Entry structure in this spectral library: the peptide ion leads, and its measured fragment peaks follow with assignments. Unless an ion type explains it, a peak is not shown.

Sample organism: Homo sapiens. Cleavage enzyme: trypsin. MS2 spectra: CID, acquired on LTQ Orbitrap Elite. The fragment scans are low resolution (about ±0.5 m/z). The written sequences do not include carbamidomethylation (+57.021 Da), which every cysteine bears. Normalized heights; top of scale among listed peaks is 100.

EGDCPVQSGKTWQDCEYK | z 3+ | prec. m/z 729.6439
310.2 6 y2
629.6 14 y9 2+ or y15 3+
640.3 9 b6-H2O
658.1 12 b6 or y10 2+
701.6 34 y11 2+
765.5 17 y12 2+
842.4 16 y6
843.5 10 y6 isotope
845.4 17 a8
863.6 100 y14 2+
1029.6 9 y17 2+
Confidence in the match: almost certain